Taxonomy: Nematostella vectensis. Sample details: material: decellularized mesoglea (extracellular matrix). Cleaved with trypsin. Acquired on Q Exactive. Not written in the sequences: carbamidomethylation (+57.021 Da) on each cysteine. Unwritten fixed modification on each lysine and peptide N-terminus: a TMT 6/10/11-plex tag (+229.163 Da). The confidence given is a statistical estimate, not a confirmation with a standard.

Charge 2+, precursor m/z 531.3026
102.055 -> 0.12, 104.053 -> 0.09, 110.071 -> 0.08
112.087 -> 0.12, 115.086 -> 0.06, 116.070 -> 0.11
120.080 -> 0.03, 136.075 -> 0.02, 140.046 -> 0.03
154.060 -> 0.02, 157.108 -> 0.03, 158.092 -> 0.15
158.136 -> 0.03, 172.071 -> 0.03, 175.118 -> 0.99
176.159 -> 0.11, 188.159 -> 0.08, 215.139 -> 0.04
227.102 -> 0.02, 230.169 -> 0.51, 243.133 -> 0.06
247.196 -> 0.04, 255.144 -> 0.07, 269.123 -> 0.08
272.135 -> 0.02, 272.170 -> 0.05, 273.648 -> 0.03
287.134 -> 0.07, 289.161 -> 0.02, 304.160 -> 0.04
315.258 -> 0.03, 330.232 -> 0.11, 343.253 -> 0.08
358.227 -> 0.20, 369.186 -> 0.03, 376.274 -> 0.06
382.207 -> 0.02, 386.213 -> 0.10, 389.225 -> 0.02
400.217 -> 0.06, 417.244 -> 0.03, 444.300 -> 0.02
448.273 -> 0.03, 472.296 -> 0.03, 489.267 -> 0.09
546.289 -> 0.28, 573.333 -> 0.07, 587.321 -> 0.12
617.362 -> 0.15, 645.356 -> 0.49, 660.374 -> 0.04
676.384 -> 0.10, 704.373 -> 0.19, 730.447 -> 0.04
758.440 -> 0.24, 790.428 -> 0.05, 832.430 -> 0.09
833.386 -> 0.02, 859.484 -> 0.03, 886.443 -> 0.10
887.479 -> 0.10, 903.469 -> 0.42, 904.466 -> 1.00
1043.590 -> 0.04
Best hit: QMGVLER (almost certain)
Calculated mass: 1060.5902 Da; Precursor error: +0.4 ppm; Share of listed intensity explained: 56%; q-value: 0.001; Source protein: Agenet-like domain-containing protein (NEMVEDRAFT_v1g202420, A7RUN8); Taxon: Nematostella vectensis; Residues the ladder does not order: none
Peak assignments:
y1 175.12
y2 304.16
y3 417.24
y5 573.33
y6 704.37
b1 358.23
b2 489.27
b3 546.29
b4 645.36
b5 758.44
b6 887.48
y1-H2O 157.11
y1-NH3 158.09
y2-NH3 287.13
y3-NH3 400.22
a1 330.23
a4 617.36
a5 730.45
a6 859.48
int(LE-CO) 215.14
int(LE) 243.13
E immonium 102.06
M immonium 104.05
R-NH3 immonium 112.09
cleaved tag 230.17